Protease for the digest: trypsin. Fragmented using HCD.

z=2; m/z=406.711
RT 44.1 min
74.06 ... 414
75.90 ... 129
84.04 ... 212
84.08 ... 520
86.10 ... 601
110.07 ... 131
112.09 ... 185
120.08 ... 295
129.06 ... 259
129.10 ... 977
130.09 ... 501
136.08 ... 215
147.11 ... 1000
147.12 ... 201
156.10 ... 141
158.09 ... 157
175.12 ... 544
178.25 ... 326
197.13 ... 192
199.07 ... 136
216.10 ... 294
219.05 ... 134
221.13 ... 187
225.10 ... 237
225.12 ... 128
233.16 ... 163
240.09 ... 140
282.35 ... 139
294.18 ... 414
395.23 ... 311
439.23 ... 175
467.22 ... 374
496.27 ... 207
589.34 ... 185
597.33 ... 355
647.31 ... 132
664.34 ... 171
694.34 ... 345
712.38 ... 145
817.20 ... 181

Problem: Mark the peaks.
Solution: 74.06 is a1 | 84.08 is imm. K-NH3 | 120.08 is imm. F | 129.10 is y1-H2O | 130.09 is y1-NH3 | 147.11 is y1 | 199.07 is b2-NH3 | 216.10 is b2 | 294.18 is y2 | 395.23 is y3 | 496.27 is y4 | 597.33 is y5 | 694.34 is y6-NH3

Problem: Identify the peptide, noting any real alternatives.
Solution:
1. TNTTTFK | 0.99

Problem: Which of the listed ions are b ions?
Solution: b2.